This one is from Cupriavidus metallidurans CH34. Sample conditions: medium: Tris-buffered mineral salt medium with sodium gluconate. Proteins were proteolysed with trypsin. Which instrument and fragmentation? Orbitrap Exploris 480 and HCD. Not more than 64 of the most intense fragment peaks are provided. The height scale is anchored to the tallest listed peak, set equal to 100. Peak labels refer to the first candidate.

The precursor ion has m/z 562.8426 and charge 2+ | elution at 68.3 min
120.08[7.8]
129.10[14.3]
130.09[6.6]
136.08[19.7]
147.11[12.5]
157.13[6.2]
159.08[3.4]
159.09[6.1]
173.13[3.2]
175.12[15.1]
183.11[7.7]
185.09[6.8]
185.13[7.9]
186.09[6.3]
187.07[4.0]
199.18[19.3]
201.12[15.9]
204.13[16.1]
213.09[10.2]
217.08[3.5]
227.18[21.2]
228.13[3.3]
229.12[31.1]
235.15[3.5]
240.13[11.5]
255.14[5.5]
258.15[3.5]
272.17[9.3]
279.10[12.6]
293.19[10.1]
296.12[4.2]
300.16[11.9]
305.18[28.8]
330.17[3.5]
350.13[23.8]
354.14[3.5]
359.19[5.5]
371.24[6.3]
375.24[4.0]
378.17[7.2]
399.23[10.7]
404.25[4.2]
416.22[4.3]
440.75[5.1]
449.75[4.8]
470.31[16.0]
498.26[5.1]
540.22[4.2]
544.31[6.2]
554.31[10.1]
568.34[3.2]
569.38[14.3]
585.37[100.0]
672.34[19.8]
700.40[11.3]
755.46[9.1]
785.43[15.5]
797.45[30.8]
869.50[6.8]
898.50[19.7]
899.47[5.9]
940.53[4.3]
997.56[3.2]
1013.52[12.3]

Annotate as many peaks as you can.
y1 +R 175.12; y4 +PGS 416.22; y7 +GQA 672.34; y8 +I 785.43; y9 +I 898.50; b2 +IL 227.18; y9-18(2+) 440.75; a2 199.18

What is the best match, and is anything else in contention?
ILIIGQAPGSR
Assignment confidence: 0.99
Further peaks fit a co-eluting peptide: IDTPDPLTVR (2+, m/z 563.81): b2 229.12; b3 330.17; y5 585.37; y6 700.40; y7 797.45; y9 1013.52